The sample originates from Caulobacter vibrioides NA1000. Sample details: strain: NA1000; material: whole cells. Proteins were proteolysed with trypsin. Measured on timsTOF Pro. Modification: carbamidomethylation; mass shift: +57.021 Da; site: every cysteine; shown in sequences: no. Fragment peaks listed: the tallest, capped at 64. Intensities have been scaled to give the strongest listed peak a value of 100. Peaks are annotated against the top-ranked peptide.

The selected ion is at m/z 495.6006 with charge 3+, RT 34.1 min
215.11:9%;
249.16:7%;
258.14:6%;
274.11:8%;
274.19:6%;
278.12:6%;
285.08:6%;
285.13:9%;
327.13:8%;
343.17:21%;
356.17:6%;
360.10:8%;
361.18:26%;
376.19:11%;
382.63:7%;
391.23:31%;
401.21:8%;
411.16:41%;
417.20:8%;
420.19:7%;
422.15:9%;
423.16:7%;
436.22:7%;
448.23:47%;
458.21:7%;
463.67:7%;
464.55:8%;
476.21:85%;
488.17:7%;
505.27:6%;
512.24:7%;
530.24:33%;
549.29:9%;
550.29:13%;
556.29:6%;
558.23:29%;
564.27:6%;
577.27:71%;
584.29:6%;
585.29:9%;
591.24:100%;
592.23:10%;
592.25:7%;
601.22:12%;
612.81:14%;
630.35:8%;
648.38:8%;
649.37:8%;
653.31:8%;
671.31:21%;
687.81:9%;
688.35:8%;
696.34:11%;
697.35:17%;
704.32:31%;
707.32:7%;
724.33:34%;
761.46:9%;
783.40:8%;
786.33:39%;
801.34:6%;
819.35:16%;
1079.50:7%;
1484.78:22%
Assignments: 391.23 (y3+) | 648.38 (y5+) | 761.46 (y6+) | 448.23 (b4+) | 577.27 (b5+) | 724.33 (b6+) | 630.35 (y5-H2O+) | 707.32 (b6-NH3+) | 696.34 (a6+)
Peptide: RGAYEFLEKPFK
Estimated probability: 0.90
Modifications: none | Molecular formula: C71H105N17O18 | Mass error: -1.6 ppm | Bonds covered: 5 of 11 | Organism: Caulobacter vibrioides | Residues the ladder does not order: R1-Y4, E8-K9, P10-K12